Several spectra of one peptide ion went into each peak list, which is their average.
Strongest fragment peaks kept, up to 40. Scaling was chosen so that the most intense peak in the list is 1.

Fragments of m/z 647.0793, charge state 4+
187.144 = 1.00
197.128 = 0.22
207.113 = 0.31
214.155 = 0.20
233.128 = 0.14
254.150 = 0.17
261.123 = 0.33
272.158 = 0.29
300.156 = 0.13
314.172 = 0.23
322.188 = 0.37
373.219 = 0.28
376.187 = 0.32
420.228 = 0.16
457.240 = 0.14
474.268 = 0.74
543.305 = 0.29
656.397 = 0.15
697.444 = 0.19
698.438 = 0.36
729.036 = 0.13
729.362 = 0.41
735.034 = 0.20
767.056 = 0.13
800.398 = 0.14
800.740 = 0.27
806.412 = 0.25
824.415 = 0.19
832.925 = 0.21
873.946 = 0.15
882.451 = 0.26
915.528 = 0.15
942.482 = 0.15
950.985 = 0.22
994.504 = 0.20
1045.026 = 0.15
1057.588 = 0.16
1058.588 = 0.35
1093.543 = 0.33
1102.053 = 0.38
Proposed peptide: APEEKARGITINTSHVEYDTPTR - 60%
Identified fragments: 373.219 (y3+) | 474.268 (y4+) | 873.946 (y15++) | 806.412 (y21+++) | 420.228 (b8++) | 457.240 (y4-NH3+)

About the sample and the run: The sample is from Escherichia coli. Fragmentation was done with HCD.